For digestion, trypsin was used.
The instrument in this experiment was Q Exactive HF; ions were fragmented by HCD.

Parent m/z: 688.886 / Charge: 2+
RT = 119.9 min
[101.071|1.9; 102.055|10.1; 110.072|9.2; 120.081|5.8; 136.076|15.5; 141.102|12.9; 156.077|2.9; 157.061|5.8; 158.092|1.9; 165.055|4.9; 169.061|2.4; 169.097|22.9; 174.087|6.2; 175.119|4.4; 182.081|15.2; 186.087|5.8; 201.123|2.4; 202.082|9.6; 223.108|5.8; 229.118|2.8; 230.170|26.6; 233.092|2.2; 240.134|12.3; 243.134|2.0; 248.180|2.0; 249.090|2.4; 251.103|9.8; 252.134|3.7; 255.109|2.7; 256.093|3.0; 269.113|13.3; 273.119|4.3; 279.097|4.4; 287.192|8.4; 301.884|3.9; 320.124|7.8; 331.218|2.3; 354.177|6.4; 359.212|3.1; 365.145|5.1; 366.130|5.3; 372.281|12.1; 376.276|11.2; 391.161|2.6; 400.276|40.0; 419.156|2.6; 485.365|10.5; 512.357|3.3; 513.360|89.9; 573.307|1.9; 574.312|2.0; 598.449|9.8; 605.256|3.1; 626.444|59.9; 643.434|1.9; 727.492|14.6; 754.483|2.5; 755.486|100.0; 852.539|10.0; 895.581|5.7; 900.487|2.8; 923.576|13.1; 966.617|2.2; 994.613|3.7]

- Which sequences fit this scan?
  [TMT6plex]-GLLIEPAANSY
Match confidence: 0.99

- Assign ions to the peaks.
  m/z 102.06: immonium E
m/z 136.08: immonium Y
m/z 141.10: int PA-CO
m/z 158.09: int AN-CO
m/z 169.10: int PA
m/z 174.09: int NS-CO
m/z 182.08: y1
m/z 186.09: int AN
m/z 202.08: int NS
m/z 230.17: intact tag
m/z 240.13: int PAA
m/z 243.13: int IE
m/z 251.10: y2-H2O
m/z 255.11: int ANS-H2O
m/z 269.11: y2
m/z 273.12: int ANS
m/z 287.19: b1
m/z 354.18: int PAAN
m/z 365.15: y3-H2O
m/z 366.13: y3-NH3
m/z 372.28: a2
m/z 400.28: b2
m/z 485.37: a3
m/z 513.36: b3
m/z 598.45: a4
m/z 605.26: y6-NH3
m/z 626.44: b4
m/z 727.49: a5
m/z 755.49: b5
m/z 852.54: b6
m/z 895.58: a7
m/z 923.58: b7
m/z 966.62: a8
m/z 994.61: b8

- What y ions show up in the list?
  y1 and y2.

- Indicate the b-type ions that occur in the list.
  b1, b2, b3, b4, b5, b6, b7 and b8.